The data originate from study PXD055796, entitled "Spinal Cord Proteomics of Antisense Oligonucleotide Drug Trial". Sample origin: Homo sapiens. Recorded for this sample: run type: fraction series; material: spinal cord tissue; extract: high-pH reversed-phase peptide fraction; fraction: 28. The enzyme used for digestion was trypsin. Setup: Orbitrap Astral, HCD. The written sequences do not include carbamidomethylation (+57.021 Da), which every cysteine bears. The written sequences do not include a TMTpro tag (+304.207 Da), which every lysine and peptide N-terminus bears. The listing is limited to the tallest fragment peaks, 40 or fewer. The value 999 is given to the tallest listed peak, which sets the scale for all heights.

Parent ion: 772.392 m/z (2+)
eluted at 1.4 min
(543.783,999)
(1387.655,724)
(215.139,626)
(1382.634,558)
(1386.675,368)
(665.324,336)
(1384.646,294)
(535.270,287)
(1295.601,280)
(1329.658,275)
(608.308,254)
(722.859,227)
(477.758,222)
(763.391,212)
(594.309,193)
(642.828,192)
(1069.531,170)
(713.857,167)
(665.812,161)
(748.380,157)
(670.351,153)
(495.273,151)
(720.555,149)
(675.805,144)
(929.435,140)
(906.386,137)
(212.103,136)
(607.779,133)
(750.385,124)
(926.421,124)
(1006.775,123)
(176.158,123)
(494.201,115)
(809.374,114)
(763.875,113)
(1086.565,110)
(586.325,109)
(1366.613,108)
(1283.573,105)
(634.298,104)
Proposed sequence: SHGRTQDENPV
Estimated probability: 98%
Modified residues: only the fixed ones; Formula: C57[13C]7H103N19[15N]2O23; Calculated monoisotopic mass: 1542.7711 Da; Bond coverage: 5 of 10; Organism: Homo sapiens; Observed mass: 1542.769 Da; Stretches of unproven order: S1-G3, R4-D7
Identified fragments: b7^2 543.783 | y2 215.139 | b9^2 665.324 | b7-NH3^2 535.270 | b9 1329.658 | b8^2 608.308 | b6-NH3^2 477.758 | prec-H2O^2 763.391 | b7-NH3 1069.531 | b10^2 713.857 | int NP 212.103 | prec-NH3^2 763.875 | b7 1086.565 | b3 586.325